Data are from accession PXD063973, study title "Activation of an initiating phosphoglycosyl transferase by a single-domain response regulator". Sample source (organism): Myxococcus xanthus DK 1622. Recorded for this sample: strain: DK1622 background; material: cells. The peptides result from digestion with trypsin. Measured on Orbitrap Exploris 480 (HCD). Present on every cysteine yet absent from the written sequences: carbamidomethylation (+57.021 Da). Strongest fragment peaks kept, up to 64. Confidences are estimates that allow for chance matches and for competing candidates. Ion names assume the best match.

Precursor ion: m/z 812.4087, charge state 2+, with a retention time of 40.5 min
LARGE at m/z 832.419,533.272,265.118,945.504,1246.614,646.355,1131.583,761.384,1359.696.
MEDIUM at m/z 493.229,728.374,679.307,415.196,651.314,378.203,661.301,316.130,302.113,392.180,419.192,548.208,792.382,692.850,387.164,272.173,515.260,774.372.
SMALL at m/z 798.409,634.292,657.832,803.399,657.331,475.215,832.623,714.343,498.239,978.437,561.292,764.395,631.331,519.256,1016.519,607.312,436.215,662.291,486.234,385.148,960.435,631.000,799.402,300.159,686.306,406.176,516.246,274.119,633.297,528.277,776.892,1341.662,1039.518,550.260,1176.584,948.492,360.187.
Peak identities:
  436.215 y(3)
  533.272 y(4)
  646.355 y(5)
  761.384 y(6)
  832.419 y(7)
  945.504 y(8)
  1131.583 y(9)
  1246.614 y(10)
  1359.696 y(11)
  265.118 b(2)
  378.203 b(3)
  493.229 b(4)
  679.307 b(5)
  419.192 y(3)-NH3
  515.260 y(4)-H2O
  516.246 y(4)-NH3
  475.215 b(4)-H2O
  661.301 b(5)-H2O
  651.314 a(5)
  803.399 precursor-H2O²⁺
  274.119 internal DW-CO
  302.113 internal DW
  316.130 internal PW[Dioxidation]
  387.164 internal PW[Dioxidation]A
  392.180 internal YLD
  415.196 internal LDW
  486.234 internal DWIA
Rank 1: TYLDWIADLPW[Dioxidation]AK
Confidence: fairly confident
Modified residues: dioxidation on W11; Molecular formula: C78H110N16O22; Theoretical neutral mass: 1622.7981 Da; Bonds covered: 9 of 12; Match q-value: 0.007; Neutral mass: 1622.803 Da